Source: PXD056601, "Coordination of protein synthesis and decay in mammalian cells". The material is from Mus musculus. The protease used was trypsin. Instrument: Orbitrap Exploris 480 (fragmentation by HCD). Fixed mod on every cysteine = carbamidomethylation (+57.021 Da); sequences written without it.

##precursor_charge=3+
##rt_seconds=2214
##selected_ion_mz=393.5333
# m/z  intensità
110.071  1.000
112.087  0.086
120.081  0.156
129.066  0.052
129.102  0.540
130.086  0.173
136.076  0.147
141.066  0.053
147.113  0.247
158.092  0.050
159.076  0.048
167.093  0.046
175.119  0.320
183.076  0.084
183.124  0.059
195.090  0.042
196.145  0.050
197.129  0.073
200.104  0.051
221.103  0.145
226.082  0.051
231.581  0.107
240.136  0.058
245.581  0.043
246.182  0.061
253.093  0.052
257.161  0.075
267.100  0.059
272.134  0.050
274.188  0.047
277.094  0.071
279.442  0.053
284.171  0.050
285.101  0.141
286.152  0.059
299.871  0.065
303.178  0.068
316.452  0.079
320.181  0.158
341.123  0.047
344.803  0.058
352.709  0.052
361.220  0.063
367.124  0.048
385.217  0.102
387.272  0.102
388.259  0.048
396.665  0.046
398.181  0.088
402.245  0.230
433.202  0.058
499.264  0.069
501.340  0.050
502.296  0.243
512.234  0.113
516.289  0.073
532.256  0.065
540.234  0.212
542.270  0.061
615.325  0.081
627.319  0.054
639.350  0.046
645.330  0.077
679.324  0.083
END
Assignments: [(175.119, "y1+ +R"), (274.188, "y2+ +V"), (387.272, "y3+ +I"), (502.296, "y4+ +D"), (639.350, "y5+ +H"), (320.181, "y5++"), (272.134, "b2+ +DR"), (540.234, "b4+ +MH"), (396.665, "b6++ +HD"), (158.092, "y1-NH3+"), (257.161, "y2-NH3+"), (110.071, "immonium H"), (112.087, "immonium R-NH3")]
Rank 1: DRMHHDIVR, probability 99%
Modified residues: none; Formula: C48H79N19O14S; Mass error: +0.5 ppm; Backbone bonds with an ion: 6 of 8; Species: Mus musculus; Stretches of unproven order: D1-R2, M3-H4